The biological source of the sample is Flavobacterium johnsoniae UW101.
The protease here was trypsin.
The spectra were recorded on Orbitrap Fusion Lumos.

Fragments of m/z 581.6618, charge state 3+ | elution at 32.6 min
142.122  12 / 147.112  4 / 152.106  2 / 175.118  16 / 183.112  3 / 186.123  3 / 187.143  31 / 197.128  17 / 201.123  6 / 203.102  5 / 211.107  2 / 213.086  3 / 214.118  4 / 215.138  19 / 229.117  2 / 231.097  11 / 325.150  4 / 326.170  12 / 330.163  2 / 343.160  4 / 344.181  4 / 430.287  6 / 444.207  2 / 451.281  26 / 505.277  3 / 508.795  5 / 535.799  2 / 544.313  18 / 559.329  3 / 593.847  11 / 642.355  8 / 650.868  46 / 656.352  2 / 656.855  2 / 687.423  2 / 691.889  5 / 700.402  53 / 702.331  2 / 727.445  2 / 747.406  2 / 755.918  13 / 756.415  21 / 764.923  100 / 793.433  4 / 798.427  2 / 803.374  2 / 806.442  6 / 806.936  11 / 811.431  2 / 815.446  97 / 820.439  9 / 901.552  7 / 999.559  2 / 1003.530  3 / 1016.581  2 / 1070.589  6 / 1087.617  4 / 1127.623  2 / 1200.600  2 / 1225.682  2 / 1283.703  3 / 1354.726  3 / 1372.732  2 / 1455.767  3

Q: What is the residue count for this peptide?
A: It has 15 residues.

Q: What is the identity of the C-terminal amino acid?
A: It is arginine (R).

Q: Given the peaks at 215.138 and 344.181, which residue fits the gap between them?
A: The gap amounts to 129.043; the matching residue is glutamate (E) at residue mass 129.043.

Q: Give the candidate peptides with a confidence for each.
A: ITEVNVADTLKEVRR [99%]

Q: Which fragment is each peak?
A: 764.923 is y13++, 815.446 is y14++, 700.402 is y12++, 650.868 is y11++, 187.143 is a2, 451.281 is y7++, 756.415 is y13-NH3++, 215.138 is b2, 544.313 is y9++, 197.128 is b2-H2O, 175.118 is y1, 755.918 is y13-H2O++, 326.170 is b3-H2O, 806.936 is y14-NH3++, 593.847 is y10++, 231.097 is int TE, 642.355 is y11-NH3++, 901.552 is y7, 806.442 is y14-H2O++, 430.287 is y3, 201.123 is int EV-CO, 1070.589 is y9-NH3, 691.889 is y12-NH3++, 203.102 is int TE-CO, 508.795 is y8++, 214.118 is int VN, 1087.617 is y9, 343.160 is int EVN, 325.150 is int EVN-H2O, 344.181 is b3, 213.086 is int TE-H2O, 186.123 is int VN-CO, 559.329 is y4, 1283.703 is y11-NH3, 211.107 is int EV-H2O, 1016.581 is y8, 999.559 is y8-NH3, 330.163 is int TEV, 229.117 is int EV, 444.207 is int TEVN, 687.423 is y5, 535.799 is y9-NH3++

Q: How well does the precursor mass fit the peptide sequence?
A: The theoretical m/z is 581.6635, which gives an error of -2.9 ppm.

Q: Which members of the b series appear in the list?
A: b2 and b3.